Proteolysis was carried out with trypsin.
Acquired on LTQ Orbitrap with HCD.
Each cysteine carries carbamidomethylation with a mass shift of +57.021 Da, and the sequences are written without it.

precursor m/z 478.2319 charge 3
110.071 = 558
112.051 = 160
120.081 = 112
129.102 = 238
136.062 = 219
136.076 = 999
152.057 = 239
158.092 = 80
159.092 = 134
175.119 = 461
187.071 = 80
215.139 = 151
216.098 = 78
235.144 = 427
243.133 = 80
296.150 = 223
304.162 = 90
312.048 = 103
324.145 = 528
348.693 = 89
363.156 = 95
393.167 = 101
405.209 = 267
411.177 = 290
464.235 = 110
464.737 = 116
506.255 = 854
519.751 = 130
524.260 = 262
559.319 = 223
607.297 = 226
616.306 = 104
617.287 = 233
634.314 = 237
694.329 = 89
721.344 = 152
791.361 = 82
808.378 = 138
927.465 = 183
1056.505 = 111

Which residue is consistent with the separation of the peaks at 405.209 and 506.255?
Gap: 101.046 | Match: threonine (T) | Residue mass: 101.048

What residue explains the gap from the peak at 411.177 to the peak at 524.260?
Spacing 113.083 -> leucine or isoleucine (L/I), residue mass 113.084.

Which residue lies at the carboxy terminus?
That is arginine (R).

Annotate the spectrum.
110.071 Imm-H; 158.092 y1-NH3; 159.092 Imm-W; 175.119 y1; 215.139 internal-LT; 216.098 internal-SQ; 296.150 a2; 304.162 y2; 324.145 b2; 393.167 b3-H2O; 405.209 y3; 411.177 b3; 506.255 y4; 524.260 b4; 607.297 b5-H2O; 616.306 y5-H2O; 617.287 y5-NH3; 634.314 y5; 694.329 b6-H2O; 721.344 y6; 808.378 y7

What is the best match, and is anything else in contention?
HWSLTSSQTTER
Confidence in the match: 99%
Alternative assignments: -

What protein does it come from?
Nesprin-1 (Syne1, Q6ZWR6), residues 7439 to 7450.

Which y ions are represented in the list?
y1, y2, y3, y4, y5, y6 and y7.

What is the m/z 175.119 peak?
The ion at m/z 175.119 is y1, corresponding to the last residue (R), charge 1+.

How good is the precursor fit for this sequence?
Against the calculated m/z of 478.2320, the error is -0.3 ppm.